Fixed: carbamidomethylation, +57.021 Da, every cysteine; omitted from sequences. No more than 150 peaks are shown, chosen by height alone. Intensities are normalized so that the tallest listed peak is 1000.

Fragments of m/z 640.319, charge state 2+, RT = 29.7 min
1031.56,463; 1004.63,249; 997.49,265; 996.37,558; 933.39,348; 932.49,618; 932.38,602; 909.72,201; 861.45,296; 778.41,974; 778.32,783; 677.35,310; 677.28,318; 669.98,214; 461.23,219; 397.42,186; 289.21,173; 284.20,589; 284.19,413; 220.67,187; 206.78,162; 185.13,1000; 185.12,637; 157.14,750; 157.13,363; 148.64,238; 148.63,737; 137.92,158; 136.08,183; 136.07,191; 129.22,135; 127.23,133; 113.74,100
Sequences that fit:
1) AIVAM(+15.99)TESGGTAR, 99%
Modified residues: oxidation on M5
Molecular formula: C51H90N16O20S
Intensity explained: 37%
Bonds covered: 5 of 12
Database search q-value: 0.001
Neutral mass: 1278.623 Da
Order taken from the database: A1-I2, A4-M5, E7-S8, G9-R13
Assignments: 461.23 y5, 677.28 y7, 778.41 y8, 996.37 y10, 185.13 b2, 284.20 b3, 157.14 a2, 997.49 y10 13C

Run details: Protease used: trypsin. MS instrument: Orbitrap Fusion Lumos. Fragments were measured at unit resolution, so match them within 0.5 m/z.